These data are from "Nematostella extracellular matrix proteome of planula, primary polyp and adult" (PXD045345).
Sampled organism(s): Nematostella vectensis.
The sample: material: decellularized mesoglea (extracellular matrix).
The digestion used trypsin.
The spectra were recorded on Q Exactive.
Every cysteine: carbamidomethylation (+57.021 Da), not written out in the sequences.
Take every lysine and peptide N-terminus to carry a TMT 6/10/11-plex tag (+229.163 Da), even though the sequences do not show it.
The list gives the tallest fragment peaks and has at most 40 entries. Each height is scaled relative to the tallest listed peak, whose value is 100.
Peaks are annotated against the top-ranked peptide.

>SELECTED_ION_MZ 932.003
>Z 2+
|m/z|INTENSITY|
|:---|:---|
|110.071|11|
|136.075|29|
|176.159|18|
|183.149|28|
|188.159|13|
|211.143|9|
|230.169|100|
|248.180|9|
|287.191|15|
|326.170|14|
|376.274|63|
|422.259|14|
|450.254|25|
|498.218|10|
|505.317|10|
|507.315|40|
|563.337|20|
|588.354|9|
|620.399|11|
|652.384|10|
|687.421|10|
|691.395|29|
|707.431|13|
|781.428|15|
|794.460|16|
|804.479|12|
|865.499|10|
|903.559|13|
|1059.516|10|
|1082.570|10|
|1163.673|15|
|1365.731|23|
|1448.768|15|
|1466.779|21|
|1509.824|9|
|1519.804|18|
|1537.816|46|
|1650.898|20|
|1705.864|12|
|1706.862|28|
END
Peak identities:
Y immonium 136.075
intact tag 230.169
b1 287.191
y1 376.274
a2 422.259
b2 450.254
y2 505.317
b3 563.337
y3 652.384
b4 691.395
y4 781.428
b5 804.479
y6 1059.516
b7 1082.570
Top candidate: GYLQLYDEFEK (prob. 0.99)
Elemental formula: C82[13C]8H133N15[15N]2O25 | Calculated mass: 1861.9868 Da | Explained intensity: 45% | Cleavages seen: 9 of 10 | Observed mass: 1861.991 Da